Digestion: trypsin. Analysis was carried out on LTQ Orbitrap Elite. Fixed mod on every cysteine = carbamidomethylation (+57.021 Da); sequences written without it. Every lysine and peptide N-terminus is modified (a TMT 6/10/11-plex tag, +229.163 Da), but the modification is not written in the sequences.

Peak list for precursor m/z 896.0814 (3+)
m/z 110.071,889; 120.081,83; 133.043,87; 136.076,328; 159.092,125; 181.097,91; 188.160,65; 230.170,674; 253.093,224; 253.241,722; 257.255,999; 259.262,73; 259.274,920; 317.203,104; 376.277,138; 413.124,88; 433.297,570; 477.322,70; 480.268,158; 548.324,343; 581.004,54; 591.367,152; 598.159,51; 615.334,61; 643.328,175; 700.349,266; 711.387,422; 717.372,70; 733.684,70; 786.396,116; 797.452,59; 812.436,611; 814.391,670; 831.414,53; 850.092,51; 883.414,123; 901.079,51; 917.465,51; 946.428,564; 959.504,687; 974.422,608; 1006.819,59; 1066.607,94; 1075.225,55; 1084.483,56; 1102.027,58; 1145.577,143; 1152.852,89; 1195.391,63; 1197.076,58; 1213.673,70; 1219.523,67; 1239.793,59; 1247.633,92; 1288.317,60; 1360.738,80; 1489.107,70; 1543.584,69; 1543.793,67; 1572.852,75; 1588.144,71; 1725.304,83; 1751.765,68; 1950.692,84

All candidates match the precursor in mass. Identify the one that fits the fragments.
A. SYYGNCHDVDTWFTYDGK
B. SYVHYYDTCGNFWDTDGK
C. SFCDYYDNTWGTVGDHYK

The answer is SYYGNCHDVDTWFTYDGK, option A.

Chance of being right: 0.99
Annotation:
  110.071 Imm-H
  120.081 Imm-F
  133.043 Imm-C(cam)
  136.076 Imm-Y
  159.092 Imm-W
  230.170 intact tag
  253.093 internal-HD
  317.203 b1
  376.277 y1
  413.124 internal-CHD
  433.297 y2
  480.268 b2
  548.324 y3
  615.334 a3
  643.328 b3
  700.349 b4
  711.387 y4
  786.396 a5
  812.436 y5
  814.391 b5
  946.428 a6
  959.504 y6
  974.422 b6
  1145.577 y7